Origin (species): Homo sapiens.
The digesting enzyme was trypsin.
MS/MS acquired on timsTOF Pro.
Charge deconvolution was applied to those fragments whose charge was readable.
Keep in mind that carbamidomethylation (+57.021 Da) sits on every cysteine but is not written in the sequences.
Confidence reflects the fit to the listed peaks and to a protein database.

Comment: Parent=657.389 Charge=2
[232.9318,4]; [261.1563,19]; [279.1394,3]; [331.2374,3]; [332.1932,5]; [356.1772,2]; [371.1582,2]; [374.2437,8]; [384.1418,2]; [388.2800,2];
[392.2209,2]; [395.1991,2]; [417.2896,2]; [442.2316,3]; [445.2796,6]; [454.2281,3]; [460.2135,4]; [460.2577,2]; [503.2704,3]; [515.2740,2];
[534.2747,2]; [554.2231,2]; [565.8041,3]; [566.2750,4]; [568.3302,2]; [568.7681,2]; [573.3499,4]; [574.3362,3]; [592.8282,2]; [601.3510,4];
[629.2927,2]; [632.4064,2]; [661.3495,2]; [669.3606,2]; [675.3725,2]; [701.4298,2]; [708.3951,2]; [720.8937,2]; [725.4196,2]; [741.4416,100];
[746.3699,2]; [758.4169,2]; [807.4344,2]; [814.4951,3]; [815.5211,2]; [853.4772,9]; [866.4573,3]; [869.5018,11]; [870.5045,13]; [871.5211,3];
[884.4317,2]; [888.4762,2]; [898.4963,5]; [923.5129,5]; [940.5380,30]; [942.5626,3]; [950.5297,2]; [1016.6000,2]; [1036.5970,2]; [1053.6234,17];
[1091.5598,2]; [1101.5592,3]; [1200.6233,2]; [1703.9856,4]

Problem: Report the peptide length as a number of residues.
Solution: 11 residues long.

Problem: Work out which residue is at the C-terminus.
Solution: The residue is arginine (R).

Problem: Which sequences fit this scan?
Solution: IFIAQPAWVLR [99%]

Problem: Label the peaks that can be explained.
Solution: 261.1563 b(2); 374.2437 b(3); 417.2896 a(4); 445.2796 b(4); 460.2577 int. FIAQ; 573.3499 b(5); 741.4416 b(7); 869.5018 y(7); 923.5129 y(8)-17; 940.5380 y(8); 1036.5970 y(9)-17; 1053.6234 y(9)

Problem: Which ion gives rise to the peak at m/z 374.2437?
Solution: m/z 374.2437 is assigned as b(3), that is, the first 3 residues (IFI), charge 1+.

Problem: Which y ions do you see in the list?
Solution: y7, y8 and y9.

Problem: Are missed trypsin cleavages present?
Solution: No, none.

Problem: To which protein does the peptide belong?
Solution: DnaJ homolog subfamily C member 13 (DNAJC13, O75165), residues 1987 to 1997.